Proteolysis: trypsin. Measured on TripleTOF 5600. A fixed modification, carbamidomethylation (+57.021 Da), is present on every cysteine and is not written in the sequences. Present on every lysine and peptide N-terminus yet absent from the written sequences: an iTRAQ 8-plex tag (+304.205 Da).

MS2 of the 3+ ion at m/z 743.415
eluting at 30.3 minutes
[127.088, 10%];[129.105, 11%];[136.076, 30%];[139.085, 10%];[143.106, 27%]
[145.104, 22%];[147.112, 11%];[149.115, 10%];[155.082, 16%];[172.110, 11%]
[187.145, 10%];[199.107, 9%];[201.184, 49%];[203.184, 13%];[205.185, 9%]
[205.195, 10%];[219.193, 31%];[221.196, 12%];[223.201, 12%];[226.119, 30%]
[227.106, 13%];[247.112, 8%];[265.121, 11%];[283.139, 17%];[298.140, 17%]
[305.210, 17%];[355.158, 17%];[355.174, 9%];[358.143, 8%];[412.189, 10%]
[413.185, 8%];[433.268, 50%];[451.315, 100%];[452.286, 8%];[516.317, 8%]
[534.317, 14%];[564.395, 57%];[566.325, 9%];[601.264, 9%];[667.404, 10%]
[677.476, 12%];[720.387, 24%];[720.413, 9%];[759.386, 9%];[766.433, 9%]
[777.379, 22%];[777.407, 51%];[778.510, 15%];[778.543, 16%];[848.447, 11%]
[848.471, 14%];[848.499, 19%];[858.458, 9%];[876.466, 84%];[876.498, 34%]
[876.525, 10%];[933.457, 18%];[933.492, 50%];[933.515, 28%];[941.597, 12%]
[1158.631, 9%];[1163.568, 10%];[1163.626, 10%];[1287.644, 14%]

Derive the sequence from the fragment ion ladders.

Converting the precursor at m/z 743.415 (3+) to neutral mass gives 2227.223 Da.

In the y series, reading runs from the C-terminus and begins at water plus a proton (19.018):
y1 451.315: +432.297 = K(+304.21)
y2 564.395: +113.080 = L/I
y3 677.476: +113.081 = L/I
y4 778.543: +101.067 = T
y5 941.597: +163.054 = Y
Gap between the last y ion and the whole peptide (MH+): 1286.63 = an open gap

Starting from a proton (1.007), the b series reads from the N-terminus:
b1 433.268: +432.261 = Q with the terminal +304.21
b2 534.317: +101.049 = T
b 720.387: +186.070 = a gap that fits W, or A + D, or E + G (order open)
b 777.407: +57.020 = G
b 876.466: +99.059 = V
b 933.492: +57.026 = G
b 1287.644: +354.152 = an open gap

What the steps support is QT[186.070 Da]GVG[354.152 Da]YTLLK; they leave the rest open. Each L may be isoleucine.

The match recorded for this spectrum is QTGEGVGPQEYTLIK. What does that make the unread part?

Gap 186.070 -> GE (186.064)
Gap 354.152 -> PQE (354.154)
The peptide's calculated mass is 2227.231 Da.

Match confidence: 99%
Fragment annotation:
451.315  y1
564.395  y2
677.476  y3
778.543  y4
941.597  y5
433.268  b1
534.317  b2
720.387  b4
777.407  b5
876.466  b6
933.492  b7
1287.644  b10
516.317  b2-H2O
759.386  b5-H2O
858.458  b6-H2O
848.471  a6
127.088  int. GP-CO
155.082  int. GP
226.119  int. PQ
283.139  int. GPQ
355.158  int. PQE
136.076  immonium Y
305.210  cleaved tag